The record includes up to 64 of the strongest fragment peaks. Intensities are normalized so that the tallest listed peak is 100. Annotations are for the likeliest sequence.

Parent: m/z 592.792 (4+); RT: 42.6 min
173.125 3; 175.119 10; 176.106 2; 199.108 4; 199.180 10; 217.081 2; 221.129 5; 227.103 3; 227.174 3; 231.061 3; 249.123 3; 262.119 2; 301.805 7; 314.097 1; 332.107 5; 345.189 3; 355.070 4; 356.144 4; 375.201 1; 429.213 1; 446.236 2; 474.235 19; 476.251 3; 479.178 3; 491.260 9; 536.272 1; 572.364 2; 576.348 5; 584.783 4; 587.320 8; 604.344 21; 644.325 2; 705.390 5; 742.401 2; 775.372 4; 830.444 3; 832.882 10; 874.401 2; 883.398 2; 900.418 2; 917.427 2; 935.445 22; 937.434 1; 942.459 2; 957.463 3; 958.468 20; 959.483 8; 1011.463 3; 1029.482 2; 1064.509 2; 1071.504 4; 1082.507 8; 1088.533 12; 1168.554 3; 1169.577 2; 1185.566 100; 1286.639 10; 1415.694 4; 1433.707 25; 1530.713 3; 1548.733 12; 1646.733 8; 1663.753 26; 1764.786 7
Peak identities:
175.119: y1 +R
572.364: y4 +QIR
830.444: y6 +EE
959.483: y7 +E
1088.533: y8 +E
1185.566: y9 +P
1286.639: y10 +T
1433.707: y11 +F
1548.733: y12 +D
1663.753: y13 +N(+0.98)
1764.786: y14 +T
491.260: b4
604.344: b5 +I
705.390: b6 +T
935.445: b8 +N(+0.98)D
1082.507: b9 +F
942.459: y7-NH3
1071.504: y8-NH3
1168.554: y9-NH3
584.783: y9-NH3++
1415.694: y11-H2O
1530.713: y12-H2O
1646.733: y13-NH3
874.401: y14-NH3++
474.235: b4-NH3
587.320: b5-NH3
917.427: b8-H2O
1064.509: b9-H2O
576.348: a5
199.108: int TP
217.081: int TN(+0.98)
221.129: int TF-CO
227.103: int PE
231.061: int N(+0.98)D
249.123: int TF
262.119: int FN
314.097: int TN(+0.98)D-H2O
332.107: int TN(+0.98)D
356.144: int PEE
375.201: int FNI
476.251: int TFNI
479.178: int TN(+0.98)DF
Top candidate: KTFNITN(+0.98)DFTPEEEEQIRR
Confidence: highly likely
Modifications: deamidation on N7 | Elemental formula: C102H158N28O37 | Species: Sordaria macrospora | Residues the ladder does not order: K1-N4, Q16-R18

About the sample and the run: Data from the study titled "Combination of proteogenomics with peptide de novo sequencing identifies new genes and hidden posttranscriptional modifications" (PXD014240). The sample is from Sordaria macrospora. Sample details: strain: R19027 (wild type); genotype: wild type; genome: PRJNA391581; material: mycelium; time: 7 days; medium: BMM liquid medium; method: trypsin digestion, pH 8. The digest was prepared with trypsin.